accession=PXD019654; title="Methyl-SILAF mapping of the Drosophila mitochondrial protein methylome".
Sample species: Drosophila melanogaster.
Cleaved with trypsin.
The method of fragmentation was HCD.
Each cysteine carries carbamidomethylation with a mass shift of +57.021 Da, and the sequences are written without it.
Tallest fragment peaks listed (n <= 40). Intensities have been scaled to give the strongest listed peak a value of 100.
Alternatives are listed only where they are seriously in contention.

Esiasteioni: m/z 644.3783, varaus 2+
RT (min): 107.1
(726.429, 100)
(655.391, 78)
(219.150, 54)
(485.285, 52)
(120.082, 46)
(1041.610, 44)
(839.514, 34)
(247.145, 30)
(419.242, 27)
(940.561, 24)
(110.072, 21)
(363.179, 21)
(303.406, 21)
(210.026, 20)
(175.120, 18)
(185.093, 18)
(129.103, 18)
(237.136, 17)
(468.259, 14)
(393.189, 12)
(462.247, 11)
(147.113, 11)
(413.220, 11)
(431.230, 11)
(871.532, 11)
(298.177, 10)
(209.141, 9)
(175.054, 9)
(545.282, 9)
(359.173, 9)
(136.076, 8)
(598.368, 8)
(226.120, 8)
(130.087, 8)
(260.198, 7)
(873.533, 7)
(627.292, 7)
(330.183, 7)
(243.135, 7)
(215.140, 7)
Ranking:
- FVTTLAGIPNVR (confidence 99%)
PTMs: none; Elemental formula: C59H98N16O16; Calculated mass: 1286.7347 Da; Mass error: +5.7 ppm; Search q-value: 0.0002; Measured neutral mass: 1286.742 Da; Cleavage: one end was not made by the enzyme; Order taken from the database: F1-V2, P9-V11
Labelled peaks:
y1: 175.120
y4: 485.285
y5: 598.368
y6: 655.391
y7: 726.429
y8: 839.514
y9: 940.561
y10: 1041.610
b2: 247.145
y4-NH3: 468.259
b3-H2O: 330.183
b4-H2O: 431.230
a2: 219.150
int. TL: 215.140
imm F: 120.082